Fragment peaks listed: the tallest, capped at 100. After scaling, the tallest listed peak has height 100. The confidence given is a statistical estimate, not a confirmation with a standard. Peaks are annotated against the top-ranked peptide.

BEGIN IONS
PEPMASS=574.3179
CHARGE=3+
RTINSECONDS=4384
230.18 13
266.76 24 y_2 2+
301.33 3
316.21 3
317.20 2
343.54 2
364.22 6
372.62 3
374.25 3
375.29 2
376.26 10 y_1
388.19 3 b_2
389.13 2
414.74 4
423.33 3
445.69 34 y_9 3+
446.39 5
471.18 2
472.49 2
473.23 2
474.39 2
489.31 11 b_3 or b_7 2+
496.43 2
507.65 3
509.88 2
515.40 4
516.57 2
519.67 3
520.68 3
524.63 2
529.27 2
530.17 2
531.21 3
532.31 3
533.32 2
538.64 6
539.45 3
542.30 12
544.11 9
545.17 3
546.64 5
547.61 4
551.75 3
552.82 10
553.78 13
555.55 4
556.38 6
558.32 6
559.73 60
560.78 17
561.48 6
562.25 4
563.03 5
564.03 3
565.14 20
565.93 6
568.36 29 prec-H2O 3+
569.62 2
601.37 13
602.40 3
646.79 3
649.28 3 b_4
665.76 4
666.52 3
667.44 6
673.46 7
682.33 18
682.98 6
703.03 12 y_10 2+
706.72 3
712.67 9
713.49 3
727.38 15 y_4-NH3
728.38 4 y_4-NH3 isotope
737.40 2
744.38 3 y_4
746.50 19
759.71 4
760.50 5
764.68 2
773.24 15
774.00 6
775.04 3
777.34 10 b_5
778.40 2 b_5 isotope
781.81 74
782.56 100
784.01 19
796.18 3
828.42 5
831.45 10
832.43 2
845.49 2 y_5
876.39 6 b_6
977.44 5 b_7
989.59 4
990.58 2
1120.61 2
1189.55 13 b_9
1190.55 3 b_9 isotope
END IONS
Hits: {"[+229.1629]-SATC[+57.0215]QVTPDRK[+229.1629]": 0.99}
Mods: a TMT 6/10/11-plex tag on the N-terminus, carbamidomethylation on C4 and a TMT 6/10/11-plex tag on K11
Formula: C66[13C]8H127N19[15N]2O23S
Calculated monoisotopic mass: 1719.9343 Da
Precursor mass error: -1.4 ppm
Bonds covered: 8 of 10
Precursor neutral mass: 1719.932 Da
Residues the ladder does not order: T3-C4, P8-D9

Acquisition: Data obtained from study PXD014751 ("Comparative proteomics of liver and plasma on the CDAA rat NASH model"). Taxonomy: Rattus norvegicus. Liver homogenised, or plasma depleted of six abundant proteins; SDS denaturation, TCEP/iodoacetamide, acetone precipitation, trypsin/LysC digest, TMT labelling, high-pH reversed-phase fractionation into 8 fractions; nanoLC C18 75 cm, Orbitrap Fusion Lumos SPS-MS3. Sample details: strain: Han Wistar (RjHan:WI); time: 12 weeks on diet; diet: CDAA and CSAA animals mixed in one TMT plex. The proteins underwent trypsin digestion. MS instrument: Orbitrap Fusion Lumos | fragmentation: CID. The fragment scans are low resolution (about ±0.5 m/z).